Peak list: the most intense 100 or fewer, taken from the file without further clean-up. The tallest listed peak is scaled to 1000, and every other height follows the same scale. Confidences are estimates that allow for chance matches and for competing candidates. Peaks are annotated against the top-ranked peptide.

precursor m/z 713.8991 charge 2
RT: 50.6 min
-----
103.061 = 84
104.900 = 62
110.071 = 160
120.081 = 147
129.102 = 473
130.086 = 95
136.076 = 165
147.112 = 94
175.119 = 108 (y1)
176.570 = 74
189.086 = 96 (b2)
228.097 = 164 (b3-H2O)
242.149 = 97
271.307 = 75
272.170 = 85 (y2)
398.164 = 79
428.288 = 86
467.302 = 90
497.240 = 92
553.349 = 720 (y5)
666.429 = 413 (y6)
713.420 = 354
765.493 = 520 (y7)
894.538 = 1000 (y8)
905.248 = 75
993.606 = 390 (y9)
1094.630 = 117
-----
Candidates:
  TSGSTVEVIPALPR - 0.99
PTMs: none
Elemental formula: C62H107N17O21
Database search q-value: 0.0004
From protein: Trafficking protein particle complex subunit 9 (TRAPPC9, Q96Q05)

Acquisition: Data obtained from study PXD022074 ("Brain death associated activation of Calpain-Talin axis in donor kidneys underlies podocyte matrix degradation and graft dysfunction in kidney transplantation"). Material from Homo sapiens was analysed. Peptides were produced with trypsin as the protease. Measurements were performed with Q Exactive HF as the instrument.